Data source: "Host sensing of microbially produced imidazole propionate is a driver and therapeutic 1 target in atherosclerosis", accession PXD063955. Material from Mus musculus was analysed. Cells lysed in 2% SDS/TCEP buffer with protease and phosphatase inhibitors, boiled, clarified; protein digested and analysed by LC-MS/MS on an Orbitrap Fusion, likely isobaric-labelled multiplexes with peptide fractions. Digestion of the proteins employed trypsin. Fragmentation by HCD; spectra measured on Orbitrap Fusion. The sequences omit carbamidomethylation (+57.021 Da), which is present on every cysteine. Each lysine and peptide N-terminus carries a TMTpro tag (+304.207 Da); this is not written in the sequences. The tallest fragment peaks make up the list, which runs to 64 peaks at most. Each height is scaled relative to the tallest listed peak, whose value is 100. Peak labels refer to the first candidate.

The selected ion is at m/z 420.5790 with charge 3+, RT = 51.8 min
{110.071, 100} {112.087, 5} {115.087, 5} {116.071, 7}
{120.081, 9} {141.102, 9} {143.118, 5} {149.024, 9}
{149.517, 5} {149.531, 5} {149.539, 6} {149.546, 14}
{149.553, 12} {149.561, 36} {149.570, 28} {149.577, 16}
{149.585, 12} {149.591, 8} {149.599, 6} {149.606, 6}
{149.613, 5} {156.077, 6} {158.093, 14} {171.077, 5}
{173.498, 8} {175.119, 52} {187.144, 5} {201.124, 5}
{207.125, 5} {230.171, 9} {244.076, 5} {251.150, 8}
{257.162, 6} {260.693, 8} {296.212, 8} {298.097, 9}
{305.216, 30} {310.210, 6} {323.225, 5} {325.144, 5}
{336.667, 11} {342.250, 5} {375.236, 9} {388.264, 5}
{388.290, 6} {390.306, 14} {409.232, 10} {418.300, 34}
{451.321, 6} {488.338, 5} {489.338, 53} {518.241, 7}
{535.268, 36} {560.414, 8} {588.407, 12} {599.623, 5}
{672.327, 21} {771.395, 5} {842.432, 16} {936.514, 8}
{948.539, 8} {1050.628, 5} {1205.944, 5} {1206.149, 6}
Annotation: 175.119 y1; 375.236 y3; 535.268 y4; 672.327 y5; 336.667 y5^2; 771.395 y6; 842.432 y7; 418.300 b1; 489.338 b2; 588.407 b3; 158.093 y1-17; 257.162 y2-17; 518.241 y4-17; 390.306 a1; 560.414 a3; 201.124 int TV; 298.097 int HC; 110.071 immonium H; 112.087 immonium R-17; 305.216 whole tag
Best hit: IAVHCTVR [secure]
Modified residues: only the fixed ones; Elemental formula: C48[13C]7H95N15[15N]2O14S; Calculated mass: 1258.7141 Da; From protein: Large ribosomal subunit protein uL5 (Rpl11, Q9CXW4); Position in protein: 68-75; Species: Mus musculus; Stretches of unproven order: T6-V7